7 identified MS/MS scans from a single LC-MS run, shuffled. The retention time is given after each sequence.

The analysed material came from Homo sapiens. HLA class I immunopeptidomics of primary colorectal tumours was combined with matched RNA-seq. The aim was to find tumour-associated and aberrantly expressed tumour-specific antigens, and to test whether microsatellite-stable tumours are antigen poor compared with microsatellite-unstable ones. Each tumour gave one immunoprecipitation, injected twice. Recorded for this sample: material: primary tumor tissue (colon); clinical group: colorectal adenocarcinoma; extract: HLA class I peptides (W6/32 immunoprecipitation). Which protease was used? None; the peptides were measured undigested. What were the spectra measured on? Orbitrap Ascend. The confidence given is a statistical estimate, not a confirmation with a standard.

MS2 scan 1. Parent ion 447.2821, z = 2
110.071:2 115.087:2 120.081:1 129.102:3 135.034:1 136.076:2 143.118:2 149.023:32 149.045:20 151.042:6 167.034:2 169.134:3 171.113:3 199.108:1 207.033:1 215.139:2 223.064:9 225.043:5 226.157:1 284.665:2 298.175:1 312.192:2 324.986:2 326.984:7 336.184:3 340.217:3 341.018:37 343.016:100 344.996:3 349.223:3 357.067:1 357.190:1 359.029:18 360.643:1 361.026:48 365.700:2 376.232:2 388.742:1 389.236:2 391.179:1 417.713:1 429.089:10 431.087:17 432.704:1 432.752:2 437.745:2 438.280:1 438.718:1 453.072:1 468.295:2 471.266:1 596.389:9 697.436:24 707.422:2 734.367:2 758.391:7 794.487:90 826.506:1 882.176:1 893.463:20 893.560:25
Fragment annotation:
ion	m/z
y2	215.139
y3	312.192
y4	468.295
y5	596.389
y6	697.436
y6++	349.223
y7	794.487
b3	298.175
b6++	340.217
b7++	388.742
y7-NH3++	389.236
a2	169.134
precursor-H2O++	438.280
precursor	893.560
First choice: VPTKRPPV
Confidence: 0.99
Competing matches: none
Eluted at 21.1 min

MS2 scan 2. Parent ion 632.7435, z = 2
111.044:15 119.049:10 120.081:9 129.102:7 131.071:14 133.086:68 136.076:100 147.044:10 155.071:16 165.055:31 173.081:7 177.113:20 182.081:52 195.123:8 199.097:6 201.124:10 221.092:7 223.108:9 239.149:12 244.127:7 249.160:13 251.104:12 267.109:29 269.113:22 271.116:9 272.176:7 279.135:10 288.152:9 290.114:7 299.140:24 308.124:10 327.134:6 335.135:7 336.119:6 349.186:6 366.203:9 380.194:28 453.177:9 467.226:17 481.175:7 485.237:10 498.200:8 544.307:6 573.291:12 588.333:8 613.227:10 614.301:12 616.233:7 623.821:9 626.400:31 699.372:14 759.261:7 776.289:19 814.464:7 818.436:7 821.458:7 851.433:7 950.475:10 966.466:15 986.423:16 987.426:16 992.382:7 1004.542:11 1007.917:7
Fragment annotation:
ion	m/z
y1	182.081
y2	269.113
b2	327.134
b4	498.200
b6	776.289
y2-H2O	251.104
y3-H2O	308.124
b4-NH3	481.175
b6-NH3	759.261
a2	299.140
int. YGN	335.135
int. DYG	336.119
Y immonium	136.076
First choice: YYGNYDYGSY
Confidence: 0.99
Competing matches: none
Eluted at 72.9 min

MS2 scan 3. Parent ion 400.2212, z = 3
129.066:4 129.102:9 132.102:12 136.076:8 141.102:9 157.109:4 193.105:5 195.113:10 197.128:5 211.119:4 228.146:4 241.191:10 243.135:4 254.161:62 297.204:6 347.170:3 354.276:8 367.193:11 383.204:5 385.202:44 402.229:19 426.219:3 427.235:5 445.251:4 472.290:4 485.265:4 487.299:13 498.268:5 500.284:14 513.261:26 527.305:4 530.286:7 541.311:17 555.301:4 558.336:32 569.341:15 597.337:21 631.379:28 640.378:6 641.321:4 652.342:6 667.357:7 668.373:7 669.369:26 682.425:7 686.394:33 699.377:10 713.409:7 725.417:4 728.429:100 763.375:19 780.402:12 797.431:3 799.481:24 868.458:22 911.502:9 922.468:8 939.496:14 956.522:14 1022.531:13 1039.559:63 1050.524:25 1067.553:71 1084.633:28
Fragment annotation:
ion	m/z
y1	132.102
y4	487.299
y5	558.336
y6	686.394
b2	254.161
b3	385.202
b3++	193.105
b4	513.261
b5	641.321
b7	868.458
b8	939.496
b9	1067.553
y2-NH3	243.135
y5-NH3	541.311
y6-NH3	669.369
y7-NH3	797.431
b3-H2O	367.193
b7-NH3++	426.219
b8-NH3	922.468
b9-NH3	1050.524
a4	485.265
a8	911.502
a9	1039.559
int. AR	228.146
First choice: RPMQQARAQL
Confidence: 0.99
Competing matches: none
Eluted at 30.5 min

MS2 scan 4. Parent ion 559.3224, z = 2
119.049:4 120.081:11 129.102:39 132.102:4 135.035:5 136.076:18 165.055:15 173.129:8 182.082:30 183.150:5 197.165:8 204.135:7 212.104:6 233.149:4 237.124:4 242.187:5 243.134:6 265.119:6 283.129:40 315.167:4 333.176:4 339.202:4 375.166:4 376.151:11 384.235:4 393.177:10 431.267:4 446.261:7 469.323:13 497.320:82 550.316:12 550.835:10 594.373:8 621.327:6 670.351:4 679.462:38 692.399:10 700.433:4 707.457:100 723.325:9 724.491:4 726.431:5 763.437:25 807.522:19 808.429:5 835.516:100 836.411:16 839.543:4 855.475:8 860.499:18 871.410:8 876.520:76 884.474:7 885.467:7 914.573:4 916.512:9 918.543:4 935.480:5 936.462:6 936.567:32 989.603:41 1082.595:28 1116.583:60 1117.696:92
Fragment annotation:
ion	m/z
y1	182.082
y2	283.129
y5	621.327
b3	384.235
b4	497.320
b5	594.373
b6	707.457
b7	835.516
b8	936.567
y2-H2O	265.119
y3-H2O	393.177
a4	469.323
a6	679.462
a7	807.522
precursor-H2O++	550.316
int. PIQ	339.202
Y immonium	136.076
First choice: RINLPIQTY
Confidence: 0.99
Competing matches: none
Probably mixed in: KIIAFVLEGK, charge 2, m/z 559.35; its peaks: y2 204.135, b2 242.187, y3 333.176, y4 446.261, y6 692.399, y7 763.437, y8 876.520, b8 914.573, y9 989.603
Eluted at 79.0 min

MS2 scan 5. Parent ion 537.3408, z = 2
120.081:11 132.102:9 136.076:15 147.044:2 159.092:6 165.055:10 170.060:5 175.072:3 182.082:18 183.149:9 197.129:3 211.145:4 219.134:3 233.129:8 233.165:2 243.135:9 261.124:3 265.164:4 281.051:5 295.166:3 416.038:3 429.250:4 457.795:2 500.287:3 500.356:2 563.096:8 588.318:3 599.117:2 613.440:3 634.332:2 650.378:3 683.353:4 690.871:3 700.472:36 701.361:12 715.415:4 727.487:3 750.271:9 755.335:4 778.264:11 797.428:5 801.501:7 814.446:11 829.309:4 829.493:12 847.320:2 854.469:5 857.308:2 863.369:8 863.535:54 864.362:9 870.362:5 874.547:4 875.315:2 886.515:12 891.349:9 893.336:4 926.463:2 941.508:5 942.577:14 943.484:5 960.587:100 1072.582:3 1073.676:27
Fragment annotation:
ion	m/z
y1	132.102
y4	500.356
y5	613.440
y6	700.472
y7	863.535
y8	960.587
b2	211.145
b7	829.493
b8	942.577
a2	183.149
a7	801.501
precursor	1073.676
int. PY-CO	233.129
int. PY	261.124
Y immonium	136.076
First choice: LPYSIRVLL
Confidence: 0.99
Competing matches: none
Eluted at 109.3 min

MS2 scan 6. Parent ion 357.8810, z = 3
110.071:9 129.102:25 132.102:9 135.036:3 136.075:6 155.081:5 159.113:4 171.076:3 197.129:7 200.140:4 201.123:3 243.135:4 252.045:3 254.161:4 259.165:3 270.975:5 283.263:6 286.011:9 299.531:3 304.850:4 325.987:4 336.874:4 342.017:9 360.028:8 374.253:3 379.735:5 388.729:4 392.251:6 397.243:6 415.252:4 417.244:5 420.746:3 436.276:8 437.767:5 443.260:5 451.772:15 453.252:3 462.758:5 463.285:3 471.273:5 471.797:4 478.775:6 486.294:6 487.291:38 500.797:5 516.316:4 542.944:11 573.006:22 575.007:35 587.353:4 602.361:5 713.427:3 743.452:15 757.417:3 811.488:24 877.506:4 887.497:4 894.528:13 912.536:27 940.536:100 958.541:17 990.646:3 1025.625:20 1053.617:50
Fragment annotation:
ion	m/z
y1	132.102
y3	417.244
y4	516.316
y5	587.353
y6	743.452
y7++	436.276
y8++	471.797
b7	811.488
b8	940.536
y2-H2O	243.135
y8-NH3++	463.285
b7-H2O++	397.243
a8	912.536
First choice: EAKRAVREL
Confidence: 0.99
Competing matches: none
Eluted at 17.6 min

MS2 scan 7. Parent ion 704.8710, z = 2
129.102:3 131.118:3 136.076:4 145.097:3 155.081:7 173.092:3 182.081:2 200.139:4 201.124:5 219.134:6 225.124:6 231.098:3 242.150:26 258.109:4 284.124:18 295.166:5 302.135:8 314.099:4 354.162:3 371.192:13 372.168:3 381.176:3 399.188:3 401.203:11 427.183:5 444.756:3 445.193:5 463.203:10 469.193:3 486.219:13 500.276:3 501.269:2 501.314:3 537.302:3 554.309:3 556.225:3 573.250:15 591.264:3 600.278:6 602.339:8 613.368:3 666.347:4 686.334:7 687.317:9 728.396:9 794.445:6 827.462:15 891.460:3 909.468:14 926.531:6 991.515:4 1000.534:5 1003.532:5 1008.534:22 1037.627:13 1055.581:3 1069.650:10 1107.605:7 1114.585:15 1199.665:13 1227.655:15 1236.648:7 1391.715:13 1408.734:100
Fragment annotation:
ion	m/z
y1	182.081
y2	295.166
y4	537.302
y5	666.347
y6	794.445
y7	909.468
y8	1008.534
y9	1107.605
y9++	554.309
y10	1236.648
b2	173.092
b3	302.135
b4	401.203
b5	500.276
b9	1000.534
b10	1114.585
b11	1227.655
y7-H2O	891.460
y8-NH3	991.515
b2-H2O	155.081
b3-H2O	284.124
a2	145.097
a11	1199.665
precursor	1408.734
int. DKEK	501.269
Y immonium	136.076
First choice: ATEVVDKEKNLY
Confidence: 0.99
Competing matches: none
Eluted at 42.1 min